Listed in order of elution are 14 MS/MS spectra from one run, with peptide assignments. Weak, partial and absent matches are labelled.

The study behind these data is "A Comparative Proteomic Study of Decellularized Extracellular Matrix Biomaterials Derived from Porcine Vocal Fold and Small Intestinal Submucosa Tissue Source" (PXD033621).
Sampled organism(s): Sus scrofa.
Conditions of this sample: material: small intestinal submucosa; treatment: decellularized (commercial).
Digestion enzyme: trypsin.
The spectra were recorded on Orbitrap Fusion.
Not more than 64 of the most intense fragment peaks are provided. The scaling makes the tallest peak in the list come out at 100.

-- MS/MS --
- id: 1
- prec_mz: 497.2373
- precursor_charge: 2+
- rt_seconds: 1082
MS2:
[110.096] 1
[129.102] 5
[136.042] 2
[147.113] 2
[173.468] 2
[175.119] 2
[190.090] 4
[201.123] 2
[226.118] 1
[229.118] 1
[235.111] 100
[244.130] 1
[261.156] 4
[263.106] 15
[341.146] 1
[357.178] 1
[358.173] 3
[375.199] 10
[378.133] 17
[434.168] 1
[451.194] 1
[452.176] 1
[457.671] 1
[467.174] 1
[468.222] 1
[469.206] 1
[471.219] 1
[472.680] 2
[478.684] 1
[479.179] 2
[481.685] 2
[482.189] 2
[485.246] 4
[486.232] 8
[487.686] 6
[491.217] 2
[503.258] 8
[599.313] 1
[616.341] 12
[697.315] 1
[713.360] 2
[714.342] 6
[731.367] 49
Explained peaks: y1 at 147.113, y2 at 261.156, y3 at 375.199, y4 at 503.258, y5 at 616.341, y6 at 731.367, b2 at 263.106, b3 at 378.133, b4 at 491.217, y1-H2O at 129.102, y2-NH3 at 244.130, y3-NH3 at 358.173, y4-H2O at 485.246, y4-NH3 at 486.232, y5-NH3 at 599.313, y6-H2O at 713.360, y6-NH3 at 714.342, y6-H2O++ at 357.178, a1 at 136.042, a2 at 235.111, int DL-CO at 201.123, int DL at 229.118, int DLQN at 471.219
Putative IDs:
1) M[+31.9898]VDLQNNK 0.85
Molecular formula: C39H68N12O16S
Calculated mass: 992.4597 Da
Bond coverage: 6 of 7
Measured neutral mass: 992.460 Da

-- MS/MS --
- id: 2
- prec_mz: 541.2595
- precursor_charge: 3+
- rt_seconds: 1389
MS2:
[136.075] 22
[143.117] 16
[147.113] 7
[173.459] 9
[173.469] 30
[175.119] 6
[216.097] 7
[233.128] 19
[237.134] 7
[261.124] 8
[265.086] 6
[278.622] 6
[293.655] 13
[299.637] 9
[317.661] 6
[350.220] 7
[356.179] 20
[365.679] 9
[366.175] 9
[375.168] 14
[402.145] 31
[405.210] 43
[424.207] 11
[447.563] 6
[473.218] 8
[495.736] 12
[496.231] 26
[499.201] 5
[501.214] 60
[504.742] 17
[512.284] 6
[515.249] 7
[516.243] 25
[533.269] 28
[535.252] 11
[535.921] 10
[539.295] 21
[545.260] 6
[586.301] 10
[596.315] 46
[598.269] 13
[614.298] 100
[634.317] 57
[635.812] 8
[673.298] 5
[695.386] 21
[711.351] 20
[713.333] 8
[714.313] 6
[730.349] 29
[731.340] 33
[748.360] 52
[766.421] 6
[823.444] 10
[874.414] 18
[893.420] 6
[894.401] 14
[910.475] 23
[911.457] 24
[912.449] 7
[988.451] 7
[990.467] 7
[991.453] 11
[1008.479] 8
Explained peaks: y1 at 147.113, y4 at 405.210, y5 at 533.269, y6 at 634.317, y6++ at 317.661, y7 at 748.360, y9 at 1008.479, y9++ at 504.742, b2 at 265.086, b3 at 402.145, b4 at 501.214, b5 at 614.298, b6 at 711.351, b6++ at 356.179, b7 at 874.414, b8 at 988.451, b9++ at 545.260, y5-NH3 at 516.243, y7-H2O at 730.349, y7-NH3 at 731.340, y7-H2O++ at 365.679, y8-H2O at 893.420, y8-NH3 at 894.401, y9-H2O at 990.467, y9-NH3 at 991.453, y9-H2O++ at 495.736, y9-NH3++ at 496.231, a4 at 473.218, a5 at 586.301, prec-H2O+++ at 535.252, int NT at 216.097, int PY-CO at 233.128, int HV at 237.134, int PY at 261.124, int HVL at 350.220, int PYN at 375.168, imm Y at 136.075
Putative IDs:
1) TM[+31.9898]HVLPYNTQGNSK 0.90
Molecular formula: C68H108N20O24S
Calculated mass: 1620.7566 Da
Bond coverage: 10 of 13
Measured neutral mass: 1620.757 Da

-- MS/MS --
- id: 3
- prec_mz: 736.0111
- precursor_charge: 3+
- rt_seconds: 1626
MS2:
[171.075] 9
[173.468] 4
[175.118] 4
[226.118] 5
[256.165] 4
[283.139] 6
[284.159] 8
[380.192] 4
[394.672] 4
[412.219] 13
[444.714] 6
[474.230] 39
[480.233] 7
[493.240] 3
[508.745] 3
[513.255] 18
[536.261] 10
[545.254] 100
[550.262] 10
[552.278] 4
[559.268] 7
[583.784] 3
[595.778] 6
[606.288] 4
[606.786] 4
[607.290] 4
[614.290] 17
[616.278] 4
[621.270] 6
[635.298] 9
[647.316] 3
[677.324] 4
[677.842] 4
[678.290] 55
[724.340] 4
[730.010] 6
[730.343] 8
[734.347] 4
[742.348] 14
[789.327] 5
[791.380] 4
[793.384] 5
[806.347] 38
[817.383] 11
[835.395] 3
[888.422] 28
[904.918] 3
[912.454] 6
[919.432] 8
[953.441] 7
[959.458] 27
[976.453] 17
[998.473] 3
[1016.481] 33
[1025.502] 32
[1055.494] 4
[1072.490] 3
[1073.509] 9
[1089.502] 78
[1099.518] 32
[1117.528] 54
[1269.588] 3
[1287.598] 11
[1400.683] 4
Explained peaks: y1 at 175.118, y4 at 474.230, y5 at 621.270, y6 at 678.290, y7 at 806.347, y8 at 919.432, y9 at 976.453, y10 at 1089.502, y10++ at 545.254, y11++ at 595.778, b3 at 226.118, b4 at 283.139, b5 at 380.192, b6 at 493.240, b7 at 550.262, b8 at 647.316, b10 at 817.383, b11 at 888.422, b12 at 959.458, b13 at 1016.481, b14 at 1117.528, b16 at 1287.598, b17 at 1400.683, y6-CH4SO at 614.290, y7-NH3 at 789.327, y7-H2O++ at 394.672, y9-CH4SO at 912.454, y10-CH4SO at 1025.502, y10-CH4SO++ at 513.255, y19-H2O++ at 904.918, y20-H2O++ at 953.441, b9-H2O at 742.348, b13-H2O at 998.473, b14-H2O at 1099.518, b16-H2O at 1269.588, prec-H2O+++ at 730.010, prec-NH3+++ at 730.343, int P[+15.9949]G at 171.075, int P[+15.9949]GL at 284.159, int P[+15.9949]GLQ at 412.219, int P[+15.9949]GLQGM[+15.9949] at 616.278
Putative IDs:
1) GPAGPP[+15.9949]GPP[+15.9949]GAAGTP[+15.9949]GLQGM[+15.9949]P[+15.9949]GER 0.70
Measured neutral mass: 2205.011 Da

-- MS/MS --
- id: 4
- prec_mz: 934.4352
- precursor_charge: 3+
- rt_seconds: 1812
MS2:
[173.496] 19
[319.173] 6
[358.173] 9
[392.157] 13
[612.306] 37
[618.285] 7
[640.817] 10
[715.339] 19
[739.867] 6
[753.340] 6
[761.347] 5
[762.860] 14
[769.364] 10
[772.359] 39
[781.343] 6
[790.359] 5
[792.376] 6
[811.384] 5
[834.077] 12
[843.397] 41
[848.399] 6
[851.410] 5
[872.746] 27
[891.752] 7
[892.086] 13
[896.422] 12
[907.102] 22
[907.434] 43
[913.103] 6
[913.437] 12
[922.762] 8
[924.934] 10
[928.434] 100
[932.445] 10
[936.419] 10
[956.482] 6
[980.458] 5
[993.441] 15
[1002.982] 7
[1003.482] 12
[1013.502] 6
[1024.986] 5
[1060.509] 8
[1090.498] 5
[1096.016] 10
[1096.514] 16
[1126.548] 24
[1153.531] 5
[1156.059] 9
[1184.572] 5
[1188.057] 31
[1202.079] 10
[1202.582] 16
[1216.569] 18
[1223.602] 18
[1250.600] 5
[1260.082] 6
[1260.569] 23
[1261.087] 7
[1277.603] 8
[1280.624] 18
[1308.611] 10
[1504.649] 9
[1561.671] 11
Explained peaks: y3 at 319.173, y6 at 618.285, y7 at 715.339, y7++ at 358.173, y8 at 772.359, y9 at 843.397, y10 at 956.482, y11 at 1013.502, y12 at 1126.548, y13 at 1223.602, y13++ at 612.306, y14 at 1280.624, y14++ at 640.817, y16++ at 762.860, y19++ at 896.422, y20++ at 924.934, y21++ at 1002.982, y23++ at 1096.016, y25++ at 1188.057, y26++ at 1216.569, y27++ at 1260.082, y28++ at 1308.611, y28+++ at 872.746, y29+++ at 891.752, b16++ at 761.347, b10-NH3 at 936.419, b11-NH3 at 993.441, b12-NH3 at 1090.498, b14-NH3 at 1260.569, b16-NH3 at 1504.649, b17-NH3 at 1561.671, b17-NH3++ at 781.343, prec-H2O+++ at 928.434, y29+++ 13C at 892.086, y21++ 13C at 1003.482, y23++ 13C at 1096.514
Putative IDs:
1) QGPSGPSGERGPP[+15.9949]GP[+15.9949]MGPP[+15.9949]GLAGPP[+15.9949]GESGR 0.45
2) QGPSGPSGERGPP[+15.9949]GPM[+15.9949]GPP[+15.9949]GLAGPP[+15.9949]GESGR 0.25
Positional isomers that this scan does not fully resolve.
Measured neutral mass: 2800.284 Da

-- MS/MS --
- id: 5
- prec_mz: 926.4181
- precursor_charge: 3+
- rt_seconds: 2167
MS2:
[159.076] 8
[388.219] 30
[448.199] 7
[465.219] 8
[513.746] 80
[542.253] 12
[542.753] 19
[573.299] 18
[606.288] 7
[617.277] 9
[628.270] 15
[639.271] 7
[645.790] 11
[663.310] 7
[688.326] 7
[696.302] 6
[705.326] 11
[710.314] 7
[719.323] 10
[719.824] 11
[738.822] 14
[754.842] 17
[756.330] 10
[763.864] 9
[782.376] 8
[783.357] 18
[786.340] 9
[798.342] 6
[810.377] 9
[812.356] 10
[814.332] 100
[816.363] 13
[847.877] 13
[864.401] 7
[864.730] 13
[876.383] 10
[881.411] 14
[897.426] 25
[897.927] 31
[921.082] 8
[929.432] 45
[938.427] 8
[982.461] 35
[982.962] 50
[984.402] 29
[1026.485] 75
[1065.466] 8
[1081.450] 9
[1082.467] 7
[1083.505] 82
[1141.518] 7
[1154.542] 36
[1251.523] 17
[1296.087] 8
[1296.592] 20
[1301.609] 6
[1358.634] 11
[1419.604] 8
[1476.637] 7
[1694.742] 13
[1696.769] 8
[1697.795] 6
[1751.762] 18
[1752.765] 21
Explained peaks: y6 at 816.363, b21++ at 1251.523, y6-H2O at 798.342, y8-H2O at 1026.485, y8-H2O++ at 513.746
Putative IDs:
1) C[+58.0055]FTC[+58.0055]NVNHPATTTKVDLC[+58.0055]HELTR 0.25
Measured neutral mass: 2776.232 Da

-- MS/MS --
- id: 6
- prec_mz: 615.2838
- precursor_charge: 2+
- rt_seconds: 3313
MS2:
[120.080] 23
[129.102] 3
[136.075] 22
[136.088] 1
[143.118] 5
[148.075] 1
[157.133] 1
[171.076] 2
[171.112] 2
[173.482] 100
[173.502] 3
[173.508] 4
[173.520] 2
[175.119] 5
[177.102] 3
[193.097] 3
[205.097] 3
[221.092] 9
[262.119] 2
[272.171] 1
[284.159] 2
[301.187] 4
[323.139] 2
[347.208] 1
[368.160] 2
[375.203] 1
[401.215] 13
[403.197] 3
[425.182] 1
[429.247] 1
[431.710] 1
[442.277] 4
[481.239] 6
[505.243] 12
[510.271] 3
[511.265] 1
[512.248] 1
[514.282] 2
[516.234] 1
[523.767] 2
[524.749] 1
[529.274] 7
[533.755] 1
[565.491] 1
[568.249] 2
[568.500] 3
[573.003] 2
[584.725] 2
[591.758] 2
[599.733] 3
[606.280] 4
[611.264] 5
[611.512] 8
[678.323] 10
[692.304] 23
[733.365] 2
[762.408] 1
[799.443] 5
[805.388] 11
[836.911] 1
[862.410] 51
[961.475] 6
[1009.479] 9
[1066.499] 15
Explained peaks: y1 at 175.119, y3 at 401.215, y4 at 529.274, y5 at 692.304, y6 at 805.388, y6++ at 403.197, y7 at 862.410, y7++ at 431.710, y8 at 1009.479, y8++ at 505.243, y9 at 1066.499, y9++ at 533.755, b2 at 221.092, b3 at 368.160, b4 at 425.182, y4-H2O at 511.265, y4-NH3 at 512.248, y9-H2O++ at 524.749, a2 at 193.097, prec-H2O++ at 606.280, int GL-CO at 143.118, int GL at 171.112, int GF-CO at 177.102, int GF at 205.097, int GFG at 262.119, int GFGL at 375.203, imm F at 120.080, imm Y at 136.075
Putative IDs:
1) YGFGLM[+31.9898]QPER 0.90
Molecular formula: C54H80N14O17S
Calculated mass: 1228.5547 Da
Bond coverage: 8 of 9
Measured neutral mass: 1228.553 Da

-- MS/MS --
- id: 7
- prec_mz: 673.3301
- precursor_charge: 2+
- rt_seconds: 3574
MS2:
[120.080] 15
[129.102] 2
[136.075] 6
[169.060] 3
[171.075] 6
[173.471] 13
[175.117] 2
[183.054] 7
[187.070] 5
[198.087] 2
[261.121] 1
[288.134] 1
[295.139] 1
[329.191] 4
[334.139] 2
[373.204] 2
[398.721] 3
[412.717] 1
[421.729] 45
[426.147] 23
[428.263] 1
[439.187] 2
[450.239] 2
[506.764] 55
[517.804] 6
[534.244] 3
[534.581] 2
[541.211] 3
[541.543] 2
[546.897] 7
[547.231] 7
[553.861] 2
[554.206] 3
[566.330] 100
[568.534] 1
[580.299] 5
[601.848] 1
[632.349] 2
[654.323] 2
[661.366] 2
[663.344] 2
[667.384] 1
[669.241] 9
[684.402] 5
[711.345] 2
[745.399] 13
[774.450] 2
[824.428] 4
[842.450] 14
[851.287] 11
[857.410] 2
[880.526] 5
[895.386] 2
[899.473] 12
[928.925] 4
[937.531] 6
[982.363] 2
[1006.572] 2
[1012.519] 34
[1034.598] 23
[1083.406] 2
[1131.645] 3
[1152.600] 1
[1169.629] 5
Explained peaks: y1 at 175.117, y3 at 329.191, y4 at 428.263, y6 at 632.349, y7 at 745.399, y7++ at 373.204, y8 at 842.450, y8++ at 421.729, y9 at 899.473, y9++ at 450.239, y10 at 1012.519, y10++ at 506.764, y11++ at 580.299, b2 at 187.070, b3 at 334.139, b2-H2O at 169.060, int P[+15.9949]G at 171.075, int FP[+15.9949] at 261.121, imm F at 120.080
Putative IDs:
1) EGFP[+15.9949]GPP[+15.9949]GFVGPR 0.75
Measured neutral mass: 1344.646 Da

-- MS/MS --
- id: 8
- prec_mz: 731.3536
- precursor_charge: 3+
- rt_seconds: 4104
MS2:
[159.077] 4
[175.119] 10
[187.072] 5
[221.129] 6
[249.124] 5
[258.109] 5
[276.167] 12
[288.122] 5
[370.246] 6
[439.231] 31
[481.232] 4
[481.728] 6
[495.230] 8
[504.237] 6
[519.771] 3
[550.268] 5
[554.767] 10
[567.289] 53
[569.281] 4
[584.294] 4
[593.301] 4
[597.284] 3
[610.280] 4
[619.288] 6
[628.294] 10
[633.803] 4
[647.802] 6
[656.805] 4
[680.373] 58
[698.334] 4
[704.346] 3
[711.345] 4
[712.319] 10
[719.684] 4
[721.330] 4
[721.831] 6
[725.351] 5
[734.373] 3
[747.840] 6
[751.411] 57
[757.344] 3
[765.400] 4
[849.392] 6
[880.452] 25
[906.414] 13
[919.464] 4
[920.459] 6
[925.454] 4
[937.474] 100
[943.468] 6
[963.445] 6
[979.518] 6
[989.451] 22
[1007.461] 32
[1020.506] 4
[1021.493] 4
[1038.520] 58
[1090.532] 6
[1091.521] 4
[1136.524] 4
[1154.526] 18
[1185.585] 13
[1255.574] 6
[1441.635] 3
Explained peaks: y1 at 175.119, y2 at 276.167, y3 at 439.231, y4 at 567.289, y5 at 680.373, y6 at 751.411, y7 at 880.452, y8 at 937.474, y9 at 1038.520, y9++ at 519.771, y10 at 1185.585, y10++ at 593.301, b3 at 370.246, b7 at 849.392, b8 at 906.414, b9 at 1007.461, b9++ at 504.237, b10 at 1154.526, b11 at 1255.574, b11++ at 628.294, b12++ at 656.805, b13 at 1441.635, b13++ at 721.330, y4-NH3 at 550.268, y8-H2O at 919.464, y8-NH3 at 920.459, y9-H2O at 1020.506, y9-NH3 at 1021.493, y10-H2O++ at 584.294, b9-CH4SO at 943.468, b9-H2O at 989.451, b9-H2O++ at 495.230, b10-CH4SO at 1090.532, b10-H2O at 1136.524, b11-H2O++ at 619.288, b12-H2O++ at 647.802, b13-H2O++ at 712.319, b14-H2O++ at 747.840, prec-H2O+++ at 725.351, int GT at 159.077, int GE at 187.072, int TF-CO at 221.129, int TF at 249.124, int GEA at 258.109, int TGE at 288.122, b13++ 13C at 721.831
Putative IDs:
1) KLQW[+31.9898]M[+15.9949]GGGTFTGEALQYTR 0.85
Molecular formula: C96H146N26O31S
Calculated mass: 2191.0368 Da
Bond coverage: 13 of 18
Measured neutral mass: 2191.039 Da

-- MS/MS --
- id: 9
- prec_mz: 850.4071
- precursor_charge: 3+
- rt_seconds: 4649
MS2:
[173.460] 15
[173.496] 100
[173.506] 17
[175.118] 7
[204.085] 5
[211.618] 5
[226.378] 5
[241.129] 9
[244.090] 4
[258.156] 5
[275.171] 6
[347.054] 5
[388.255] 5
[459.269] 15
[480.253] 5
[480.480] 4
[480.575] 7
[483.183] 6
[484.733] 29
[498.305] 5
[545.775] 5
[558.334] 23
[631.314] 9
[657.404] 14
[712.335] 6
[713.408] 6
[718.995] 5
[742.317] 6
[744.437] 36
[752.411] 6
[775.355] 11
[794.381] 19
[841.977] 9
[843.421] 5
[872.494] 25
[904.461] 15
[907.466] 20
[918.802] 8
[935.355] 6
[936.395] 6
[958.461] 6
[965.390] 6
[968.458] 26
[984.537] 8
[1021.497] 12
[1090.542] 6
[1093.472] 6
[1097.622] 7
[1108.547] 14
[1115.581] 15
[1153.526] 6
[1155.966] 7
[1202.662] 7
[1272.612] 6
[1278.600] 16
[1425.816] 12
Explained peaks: -
Putative IDs: none found
Measured neutral mass: 2548.199 Da

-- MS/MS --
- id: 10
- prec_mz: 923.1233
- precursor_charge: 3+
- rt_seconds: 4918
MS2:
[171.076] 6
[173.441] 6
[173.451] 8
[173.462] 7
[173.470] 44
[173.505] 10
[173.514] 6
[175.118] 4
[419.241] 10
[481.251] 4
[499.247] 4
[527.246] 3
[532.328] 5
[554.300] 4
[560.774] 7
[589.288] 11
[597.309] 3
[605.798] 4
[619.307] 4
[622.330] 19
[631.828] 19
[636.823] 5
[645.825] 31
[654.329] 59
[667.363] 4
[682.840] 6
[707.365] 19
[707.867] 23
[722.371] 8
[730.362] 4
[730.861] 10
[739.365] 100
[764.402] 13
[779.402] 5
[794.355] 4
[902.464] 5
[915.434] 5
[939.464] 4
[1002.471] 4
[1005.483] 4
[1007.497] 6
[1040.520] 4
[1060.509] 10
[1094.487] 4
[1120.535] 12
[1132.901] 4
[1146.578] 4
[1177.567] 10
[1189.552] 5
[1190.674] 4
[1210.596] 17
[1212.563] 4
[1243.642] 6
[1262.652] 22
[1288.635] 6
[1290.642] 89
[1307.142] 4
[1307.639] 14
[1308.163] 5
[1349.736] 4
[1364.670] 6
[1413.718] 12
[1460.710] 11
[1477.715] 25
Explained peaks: -
Putative IDs: not identified
Measured neutral mass: 2766.348 Da

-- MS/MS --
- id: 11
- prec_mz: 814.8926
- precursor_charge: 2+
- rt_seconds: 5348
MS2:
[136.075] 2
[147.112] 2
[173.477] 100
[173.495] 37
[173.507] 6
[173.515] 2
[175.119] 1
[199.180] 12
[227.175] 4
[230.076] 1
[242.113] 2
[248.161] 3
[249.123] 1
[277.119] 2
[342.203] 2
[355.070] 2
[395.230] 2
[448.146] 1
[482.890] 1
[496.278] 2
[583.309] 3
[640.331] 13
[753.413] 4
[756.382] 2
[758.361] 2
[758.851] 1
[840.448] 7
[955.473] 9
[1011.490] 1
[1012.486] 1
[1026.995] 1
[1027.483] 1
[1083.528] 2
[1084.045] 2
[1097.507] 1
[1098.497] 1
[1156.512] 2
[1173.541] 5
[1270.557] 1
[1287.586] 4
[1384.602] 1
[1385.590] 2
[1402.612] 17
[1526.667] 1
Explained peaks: y1 at 147.112, y2 at 248.161, y3 at 395.230, y4 at 496.278, y5 at 583.309, y6 at 640.331, y7 at 753.413, y8 at 840.448, y9 at 955.473, y10 at 1173.541, y11 at 1287.586, y12 at 1402.612, b2 at 227.175, b3 at 342.203, y10-NH3 at 1156.512, y11-NH3 at 1270.557, y12-H2O at 1384.602, y12-NH3 at 1385.590, a2 at 199.180, int DNW[+31.9898] at 448.146
Putative IDs:
1) LLDNW[+31.9898]DSLGSTFTK 0.90
Molecular formula: C72H109N17O26
Calculated mass: 1627.7730 Da
Bond coverage: 12 of 13
Measured neutral mass: 1627.771 Da

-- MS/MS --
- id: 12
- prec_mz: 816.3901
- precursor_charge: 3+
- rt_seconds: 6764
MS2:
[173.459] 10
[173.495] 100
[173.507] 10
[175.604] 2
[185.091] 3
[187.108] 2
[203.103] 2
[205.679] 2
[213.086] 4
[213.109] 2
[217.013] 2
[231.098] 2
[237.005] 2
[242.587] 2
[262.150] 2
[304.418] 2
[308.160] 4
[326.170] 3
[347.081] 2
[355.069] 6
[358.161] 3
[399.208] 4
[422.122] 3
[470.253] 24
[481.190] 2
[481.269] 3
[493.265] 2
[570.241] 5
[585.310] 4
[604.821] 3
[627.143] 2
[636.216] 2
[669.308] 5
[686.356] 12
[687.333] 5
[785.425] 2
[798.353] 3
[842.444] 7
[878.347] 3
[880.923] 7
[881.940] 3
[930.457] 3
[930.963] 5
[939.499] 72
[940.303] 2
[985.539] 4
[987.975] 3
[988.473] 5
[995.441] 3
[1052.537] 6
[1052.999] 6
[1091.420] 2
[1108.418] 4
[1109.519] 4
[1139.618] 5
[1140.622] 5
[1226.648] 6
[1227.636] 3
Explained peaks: y2 at 262.150, y3 at 399.208, y5 at 585.310, y6 at 686.356, y7 at 785.425, y8 at 842.444, y9 at 939.499, y9++ at 470.253, y11 at 1139.618, y12 at 1226.648, y16++ at 880.923, y17++ at 930.457, y18++ at 987.975, b2 at 231.098, y12-H2O++ at 604.821, b2-H2O at 213.086, b3-H2O at 326.170, b5-H2O at 570.241, b6-H2O at 669.308, b7-H2O at 798.353, a2 at 203.103, int SV at 187.108, int IED at 358.161, int EEM[+31.9898] at 422.122, y17++ 13C at 930.963, y18++ 13C at 988.473, y11 13C at 1140.622
Putative IDs:
1) ETIEDVEEM[+31.9898]LSSLPGVTSVHSR 0.85
Molecular formula: C101H167N27O41S
Calculated mass: 2446.1533 Da
Bond coverage: 13 of 21
Measured neutral mass: 2446.148 Da

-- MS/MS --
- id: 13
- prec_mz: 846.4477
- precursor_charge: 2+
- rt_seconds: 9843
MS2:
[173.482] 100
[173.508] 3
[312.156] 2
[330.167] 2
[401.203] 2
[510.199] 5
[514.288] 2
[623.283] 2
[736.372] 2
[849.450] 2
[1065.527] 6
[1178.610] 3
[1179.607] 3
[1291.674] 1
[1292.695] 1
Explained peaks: y4 at 510.199, y5 at 623.283, y6 at 736.372, y7 at 849.450, y9 at 1065.527, y10 at 1178.610, b3 at 330.167, b4 at 401.203, b5 at 514.288, b3-H2O at 312.156, y10 13C at 1179.607
Putative IDs:
1) DTLALLSELLLGM[+31.9898]DR 0.85
Molecular formula: C72H126N18O26S
Calculated mass: 1690.8811 Da
Bond coverage: 8 of 14
Measured neutral mass: 1690.881 Da

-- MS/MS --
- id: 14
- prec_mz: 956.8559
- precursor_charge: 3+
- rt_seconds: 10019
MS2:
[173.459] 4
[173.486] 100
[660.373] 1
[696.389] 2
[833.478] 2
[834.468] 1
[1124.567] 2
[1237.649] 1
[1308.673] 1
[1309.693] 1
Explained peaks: y7 at 833.478, y9 at 1124.567, y10 at 1237.649, y11 at 1308.673
Putative IDs:
1) ALGGVGPVDLLVNNAAVALM[+31.9898]QPFLEVTK 0.40
Measured neutral mass: 2867.546 Da